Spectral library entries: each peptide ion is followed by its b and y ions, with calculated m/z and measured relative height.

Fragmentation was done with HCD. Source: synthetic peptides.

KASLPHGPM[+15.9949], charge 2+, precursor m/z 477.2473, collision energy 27
166.05 712 y1
200.14 195 b2
263.11 367 y2
320.13 792 y3
346.20 92 b7 2+
394.72 253 b8 2+
400.26 241 b4
457.19 161 y4
554.24 999 y5
634.37 436 b6
667.32 103 y6
691.39 276 b7
754.36 838 y7
825.39 953 y8

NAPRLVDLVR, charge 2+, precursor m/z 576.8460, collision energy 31
175.12 470 y1
186.09 90 b2
274.19 20 y2
387.27 999 y3
439.24 40 b4
440.26 20 b8 2+
484.31 130 y8 2+
502.30 30 y4
519.82 30 y9 2+
601.37 40 y5
651.39 40 b6
714.45 70 y6
766.42 889 b7
879.50 150 b8
978.57 230 b9

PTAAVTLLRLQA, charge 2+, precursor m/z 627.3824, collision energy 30
199.11 450 b2
218.11 30 y2
270.14 410 b3
341.18 729 b4
440.25 240 b5
462.29 40 b9 2+
487.30 140 y4
518.83 30 b10 2+
541.30 30 b6
582.86 90 b11 2+
600.38 220 y5
713.47 240 y6
814.51 999 y7
913.58 649 y8
923.57 60 b9
984.62 509 y9
1036.65 40 b10
1055.66 789 y10
1156.70 430 y11

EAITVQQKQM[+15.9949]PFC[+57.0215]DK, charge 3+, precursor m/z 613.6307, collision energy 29
147.11 189 y1
201.09 432 b2
262.14 54 y2
314.17 54 b3
333.65 54 y5 2+
415.22 54 b4
422.17 189 y3
535.24 135 y8 2+
663.30 486 y10 2+
666.29 810 y5
712.84 513 y11 2+
763.36 999 y12 2+
813.33 135 y6
819.90 216 y13 2+
855.42 27 y14 2+
941.39 108 y7
1069.48 54 y8